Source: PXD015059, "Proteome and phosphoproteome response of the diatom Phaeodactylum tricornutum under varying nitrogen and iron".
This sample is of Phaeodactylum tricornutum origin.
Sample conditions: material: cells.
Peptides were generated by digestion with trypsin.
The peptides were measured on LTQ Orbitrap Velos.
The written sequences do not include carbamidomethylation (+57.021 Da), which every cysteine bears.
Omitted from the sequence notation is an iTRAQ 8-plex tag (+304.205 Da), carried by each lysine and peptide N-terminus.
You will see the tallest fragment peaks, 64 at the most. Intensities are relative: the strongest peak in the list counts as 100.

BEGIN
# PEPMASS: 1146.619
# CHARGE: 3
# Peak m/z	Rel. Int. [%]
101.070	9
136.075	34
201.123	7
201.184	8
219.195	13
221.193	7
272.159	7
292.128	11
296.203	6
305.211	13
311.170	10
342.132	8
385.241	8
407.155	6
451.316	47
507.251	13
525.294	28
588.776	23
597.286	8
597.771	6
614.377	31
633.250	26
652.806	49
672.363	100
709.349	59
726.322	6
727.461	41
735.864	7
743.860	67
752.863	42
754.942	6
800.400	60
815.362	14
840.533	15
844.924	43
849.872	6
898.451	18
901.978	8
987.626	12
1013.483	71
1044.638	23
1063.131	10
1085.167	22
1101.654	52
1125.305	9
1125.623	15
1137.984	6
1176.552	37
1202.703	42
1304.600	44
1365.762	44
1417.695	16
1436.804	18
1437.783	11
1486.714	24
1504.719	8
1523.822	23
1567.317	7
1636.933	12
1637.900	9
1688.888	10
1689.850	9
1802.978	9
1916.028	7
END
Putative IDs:
  GYFPEDYQLSLAILSAYTGGFILYK	99%
Modified residues: only the fixed ones
Formula: C151[13C]14H245N33[15N]2O44
Theoretical neutral mass: 3436.8420 Da
Matched intensity: 58%
Bonds covered: 20 of 24
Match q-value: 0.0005
From protein: Uncharacterized protein (PHATRDRAFT_50191, B7GD91)
Taxon: Phaeodactylum tricornutum
Observed mass: 3436.835 Da
Order not fixed by the main ion series: G1-Y2, P4-E5, L11-I13
What each peak is: 101.070 (imm Q), 136.075 (imm Y), 201.123 (LS internal), 272.159 (SLA internal), 292.128 (YQ internal), 305.211 (whole tag), 385.241 (LSLA internal), 407.155 (DYQ internal), 451.316 (y1), 525.294 (b2), 614.377 (y2), 633.250 (PEDYQ internal), 672.363 (b3), 727.461 (y3), 840.533 (y4), 898.451 (b5), 987.626 (y5), 1013.483 (b6), 1044.638 (y6), 1101.654 (y7), 1176.552 (b7), 1202.703 (y8), 1304.600 (b8), 1365.762 (y9), 1417.695 (b9), 1436.804 (y10), 1486.714 (b10-H2O), 1504.719 (b10), 1523.822 (y11), 1636.933 (y12)